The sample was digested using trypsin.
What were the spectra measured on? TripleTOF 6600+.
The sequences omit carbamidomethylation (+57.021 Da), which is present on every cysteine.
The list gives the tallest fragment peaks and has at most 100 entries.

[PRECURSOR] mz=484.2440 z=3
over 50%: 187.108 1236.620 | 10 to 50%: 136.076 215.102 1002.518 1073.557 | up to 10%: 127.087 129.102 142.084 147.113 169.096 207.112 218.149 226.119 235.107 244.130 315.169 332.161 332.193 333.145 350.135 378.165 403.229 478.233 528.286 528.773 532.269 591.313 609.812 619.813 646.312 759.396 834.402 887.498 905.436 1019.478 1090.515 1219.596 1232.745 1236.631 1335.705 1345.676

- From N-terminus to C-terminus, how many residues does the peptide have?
  The peptide is 13 residues long.

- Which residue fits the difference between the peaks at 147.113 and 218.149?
  The gap equals 71.036 and corresponds to alanine (A), which has a residue mass of 71.037.

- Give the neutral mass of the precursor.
  First m/z − 1.00728, then × 3: 1449.710 Da.

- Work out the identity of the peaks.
  y1-H2O+ 129.102, Imm-Y 136.076, y1+ 147.113, a2+ 187.108, int. YA-CO 207.112, b2+ 215.102, y2+ 218.149, int. YA 235.107, int. DK 244.130, y3-NH3+ 315.169, y3+ 332.193, int. YAD 350.135, b3+ 378.165, y4+ 403.229, precursor-H2O+++ 478.233, y10-NH3++ 528.773, y5+ 532.269, y11-H2O++ 609.812, y6+ 646.312, y7+ 759.396, y8+ 887.498, y9+ 1002.518, y10+ 1073.557, y11-NH3+ 1219.596, y11+ 1236.620

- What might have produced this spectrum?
  DVYADKLNEANAK
How sure: firm, 99%

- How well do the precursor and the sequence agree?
  A theoretical m/z of 484.2439 puts the error at +0.1 ppm.

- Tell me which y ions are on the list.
  y1, y2, y3, y4, y5, y6, y7, y8, y9, y10 and y11.